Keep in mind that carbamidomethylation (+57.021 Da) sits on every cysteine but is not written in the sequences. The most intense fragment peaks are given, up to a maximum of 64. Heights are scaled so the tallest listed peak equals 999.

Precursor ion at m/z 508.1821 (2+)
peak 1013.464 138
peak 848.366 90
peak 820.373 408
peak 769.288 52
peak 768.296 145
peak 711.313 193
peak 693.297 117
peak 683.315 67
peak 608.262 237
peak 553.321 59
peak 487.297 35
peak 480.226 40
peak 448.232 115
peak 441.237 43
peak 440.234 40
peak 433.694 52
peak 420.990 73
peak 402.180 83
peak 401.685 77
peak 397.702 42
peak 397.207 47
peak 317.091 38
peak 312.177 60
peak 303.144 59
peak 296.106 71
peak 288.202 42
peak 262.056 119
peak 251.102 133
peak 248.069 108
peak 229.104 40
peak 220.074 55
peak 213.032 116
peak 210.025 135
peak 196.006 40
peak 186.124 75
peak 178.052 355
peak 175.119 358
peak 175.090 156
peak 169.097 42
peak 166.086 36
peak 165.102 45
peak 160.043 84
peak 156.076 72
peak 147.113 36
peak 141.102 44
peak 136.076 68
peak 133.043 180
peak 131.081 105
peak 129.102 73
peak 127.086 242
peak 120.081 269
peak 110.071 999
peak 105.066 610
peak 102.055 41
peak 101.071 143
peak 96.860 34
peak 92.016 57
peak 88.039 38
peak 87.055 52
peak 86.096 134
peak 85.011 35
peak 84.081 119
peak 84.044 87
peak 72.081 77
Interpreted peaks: 175.12 [y1]; 608.26 [y4]; 133.04 [immonium C(cam)]; 768.30 [y5]; 86.10 [immonium L/I]; 448.23 [y3]; 248.07 [b2]; 220.07 [a2]; 288.20 [y2]
Call: SCCCCLR (high)
Precursor mass error: -0.7 ppm | Share of listed intensity explained: 18% | Backbone bonds with an ion: 5 of 6 | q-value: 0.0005 | Measured neutral mass: 1014.350 Da

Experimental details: In terms of species, the sample is from Mus musculus. Conditions of this sample: strain: C57BL/6J; material: testis; time: 8 weeks of age; extract: calmodulin immunoprecipitation eluate. Proteolysis was carried out with trypsin. Mass spectrometer used: Q Exactive HF. Peaks come from MaxQuant's processed lists, in which most multiply charged fragments are given as 1+.